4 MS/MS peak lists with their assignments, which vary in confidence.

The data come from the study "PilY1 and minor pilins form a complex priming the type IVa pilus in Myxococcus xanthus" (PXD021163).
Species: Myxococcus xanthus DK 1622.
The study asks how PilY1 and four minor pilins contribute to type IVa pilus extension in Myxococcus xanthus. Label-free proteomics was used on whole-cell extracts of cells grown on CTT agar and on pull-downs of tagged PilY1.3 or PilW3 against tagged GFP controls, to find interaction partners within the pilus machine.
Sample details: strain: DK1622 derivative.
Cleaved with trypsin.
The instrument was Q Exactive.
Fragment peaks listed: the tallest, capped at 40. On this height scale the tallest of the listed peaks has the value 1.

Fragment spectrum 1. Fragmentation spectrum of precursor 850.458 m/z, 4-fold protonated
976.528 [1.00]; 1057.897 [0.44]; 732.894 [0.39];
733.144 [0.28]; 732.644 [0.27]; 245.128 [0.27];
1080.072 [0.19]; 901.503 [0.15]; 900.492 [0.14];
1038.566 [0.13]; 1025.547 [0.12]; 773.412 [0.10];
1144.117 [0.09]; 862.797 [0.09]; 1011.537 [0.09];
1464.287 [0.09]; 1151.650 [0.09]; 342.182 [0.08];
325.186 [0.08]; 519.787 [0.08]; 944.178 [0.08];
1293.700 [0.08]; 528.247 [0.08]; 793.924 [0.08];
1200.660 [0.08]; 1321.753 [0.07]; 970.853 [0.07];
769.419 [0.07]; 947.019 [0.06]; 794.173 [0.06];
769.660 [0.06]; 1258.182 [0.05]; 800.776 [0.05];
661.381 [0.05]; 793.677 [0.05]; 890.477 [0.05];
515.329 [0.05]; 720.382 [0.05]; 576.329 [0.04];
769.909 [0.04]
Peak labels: internal-PF 245.128, b3 325.186, internal-PFP 342.182, y5 515.329, y9 2+ 519.787, internal-PMLAD 528.247, y10 2+ 576.329, y12 2+ 661.381, y19 3+ 720.382, y7 773.412, y28 4+ 793.677, y28 4+ iso1 793.924, y28 4+ iso2 794.173, y21 3+ 800.776, y23 3+ 862.797, y16 2+ 890.477, y24 3+ 900.492, y8 901.503, y25 3+ 944.178, y17 2+ 947.019, y26 3+ 976.528, y18 2+ 1011.537, y27 3+ 1025.547, y9 1038.566, y28 3+ 1057.897, y19 2+ 1080.072, y20 2+ 1144.117, y10 1151.650, y21 2+ 1200.660, y22 2+ 1258.182, y23 2+ 1293.700, y12 1321.753, y26 2+ 1464.287
Rank 1: NLPFPMLADIKHELC[+57.0215]NALGILHKEEGVALR [50%] / NLPFPMLADLKHELC[+57.0215]NALGILHKEEGVALR [50%]
Observed mass: 3397.803 Da

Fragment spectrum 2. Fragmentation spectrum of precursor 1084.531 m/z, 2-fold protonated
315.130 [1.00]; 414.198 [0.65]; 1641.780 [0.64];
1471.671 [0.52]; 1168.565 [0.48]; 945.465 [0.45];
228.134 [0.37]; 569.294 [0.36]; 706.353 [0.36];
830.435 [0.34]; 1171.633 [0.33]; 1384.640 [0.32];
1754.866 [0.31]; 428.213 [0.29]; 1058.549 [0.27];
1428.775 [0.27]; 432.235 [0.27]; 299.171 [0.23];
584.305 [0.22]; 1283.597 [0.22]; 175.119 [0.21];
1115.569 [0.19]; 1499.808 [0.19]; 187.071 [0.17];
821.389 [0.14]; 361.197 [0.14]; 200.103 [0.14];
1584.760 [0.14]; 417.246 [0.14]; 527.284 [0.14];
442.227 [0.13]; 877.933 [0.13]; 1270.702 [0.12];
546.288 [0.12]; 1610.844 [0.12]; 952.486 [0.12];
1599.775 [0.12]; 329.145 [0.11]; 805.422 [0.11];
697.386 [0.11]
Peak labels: y1 175.119, b2 187.071, internal-AQ 200.103, internal-QV 228.134, internal-AQV 299.171, b3 315.130, y2 361.197, b4 414.198, y3 432.235, b5 527.284, y4 569.294, b6 584.305, b7 697.386, y5 706.353, y6 805.422, y14 2+ 821.389, y15 2+ 877.933, y7 952.486, y9 1168.565, y10 1283.597, y11 1384.640, y12 1471.671, y13 1584.760, b15 1599.775, y14 1641.780, y15 1754.866
Rank 1: DAQVLGLSTDSEFVHHAWR [99%]
Calculated monoisotopic mass: 2167.0447 Da
Bond coverage: 16 of 18
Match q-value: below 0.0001
Observed mass: 2167.047 Da

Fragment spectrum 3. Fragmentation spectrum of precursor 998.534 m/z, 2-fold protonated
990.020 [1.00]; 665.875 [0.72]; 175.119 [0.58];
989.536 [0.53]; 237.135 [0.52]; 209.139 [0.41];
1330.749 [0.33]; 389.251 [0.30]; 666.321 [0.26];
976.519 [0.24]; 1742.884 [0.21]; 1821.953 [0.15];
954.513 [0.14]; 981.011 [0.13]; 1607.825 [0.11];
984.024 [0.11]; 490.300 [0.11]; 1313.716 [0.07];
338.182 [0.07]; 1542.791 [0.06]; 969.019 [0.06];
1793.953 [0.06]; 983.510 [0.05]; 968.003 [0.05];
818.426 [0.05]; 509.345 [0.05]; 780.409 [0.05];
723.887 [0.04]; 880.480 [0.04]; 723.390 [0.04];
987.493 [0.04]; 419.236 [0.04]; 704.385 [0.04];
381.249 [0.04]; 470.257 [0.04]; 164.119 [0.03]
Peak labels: y1 175.119, a2 209.139, b2 237.135, b3 338.182, y3 389.251, b4-H2O 419.236, y12 2+ 665.875, b6 666.321, y6 704.385, y13 2+ 723.390, y13 2+ iso1 723.887, y14 2+ 780.409, y7 818.426, y16 2+ 880.480, precursor-H2O 2+ 989.536, precursor-NH3 2+ 990.020, y12-NH3 1313.716, y12 1330.749, y14-NH3 1542.791, b15 1607.825, y16-NH3 1742.884, a17 1793.953, b17 1821.953
Rank 1: HVTVNDLSVGRNVSETIR [99%]
Calculated monoisotopic mass: 1995.0498 Da
Bond coverage: 9 of 17
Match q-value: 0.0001
Observed mass: 1995.053 Da

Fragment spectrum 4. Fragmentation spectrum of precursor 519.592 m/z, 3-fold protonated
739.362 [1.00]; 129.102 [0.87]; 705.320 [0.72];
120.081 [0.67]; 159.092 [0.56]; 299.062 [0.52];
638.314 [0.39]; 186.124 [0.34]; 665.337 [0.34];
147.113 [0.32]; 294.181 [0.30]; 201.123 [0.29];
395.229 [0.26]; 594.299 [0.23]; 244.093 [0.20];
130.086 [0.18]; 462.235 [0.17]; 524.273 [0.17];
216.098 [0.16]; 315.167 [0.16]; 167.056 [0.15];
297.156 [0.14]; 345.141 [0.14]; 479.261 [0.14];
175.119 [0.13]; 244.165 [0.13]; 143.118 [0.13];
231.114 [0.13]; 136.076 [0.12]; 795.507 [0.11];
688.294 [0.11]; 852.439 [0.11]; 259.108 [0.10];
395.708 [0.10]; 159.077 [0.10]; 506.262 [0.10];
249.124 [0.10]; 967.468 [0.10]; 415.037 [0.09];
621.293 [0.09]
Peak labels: immonium F 120.081, y1-H2O 129.102, y1-NH3 130.086, y1 147.113, b2 186.124, internal-TN 216.098, internal-TF-H2O 231.114, internal-QD 244.093, internal-TF 249.124, y2 294.181, b3-H2O 297.156, b3 315.167, internal-TNE 345.141, y3 395.229, b4 462.235, y4-H2O 506.262, y4 524.273, y5-NH3 621.293, y5 638.314, b6-NH3 688.294, b6 705.320, y6 739.362, y7 852.439, y8 967.468
Rank 1: GKEFQDITNETFK [99%]
Calculated monoisotopic mass: 1555.7518 Da
Bond coverage: 11 of 12
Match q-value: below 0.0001
Observed mass: 1555.754 Da